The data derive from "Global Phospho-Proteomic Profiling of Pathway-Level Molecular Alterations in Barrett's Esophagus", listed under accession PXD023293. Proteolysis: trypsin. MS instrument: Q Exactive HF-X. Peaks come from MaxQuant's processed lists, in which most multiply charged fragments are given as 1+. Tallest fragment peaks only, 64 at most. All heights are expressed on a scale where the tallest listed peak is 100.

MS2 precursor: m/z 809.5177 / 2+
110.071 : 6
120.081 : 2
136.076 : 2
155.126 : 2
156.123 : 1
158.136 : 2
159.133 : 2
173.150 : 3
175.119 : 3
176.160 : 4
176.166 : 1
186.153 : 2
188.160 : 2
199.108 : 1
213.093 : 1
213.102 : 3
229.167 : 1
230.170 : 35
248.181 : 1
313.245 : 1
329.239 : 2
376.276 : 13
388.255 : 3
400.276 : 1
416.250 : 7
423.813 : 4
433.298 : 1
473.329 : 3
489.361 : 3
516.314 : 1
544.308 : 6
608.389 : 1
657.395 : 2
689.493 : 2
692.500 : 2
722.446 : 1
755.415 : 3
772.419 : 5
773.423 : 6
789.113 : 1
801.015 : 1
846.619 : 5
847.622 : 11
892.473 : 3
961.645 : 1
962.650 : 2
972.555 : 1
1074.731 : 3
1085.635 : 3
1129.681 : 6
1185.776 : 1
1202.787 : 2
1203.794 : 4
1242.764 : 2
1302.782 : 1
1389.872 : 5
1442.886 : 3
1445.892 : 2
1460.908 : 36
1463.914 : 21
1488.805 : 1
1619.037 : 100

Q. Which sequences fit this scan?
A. [+229.1629]-WQLDK[+229.1629]IK[+229.1629]
Conf.: high, 99%

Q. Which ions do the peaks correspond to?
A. 230.170: whole tag, 376.276: y1, 416.250: b1, 544.308: b2, 1129.681: b5, 772.419: b4, 846.619: y3, 1074.731: y5, 489.361: y2, 388.255: a1, 1242.764: b6, 1202.787: y6, 657.395: b3, 961.645: y4, 516.314: a2

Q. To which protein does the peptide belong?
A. Desmoplakin (DSP, P15924), residues 233 to 239.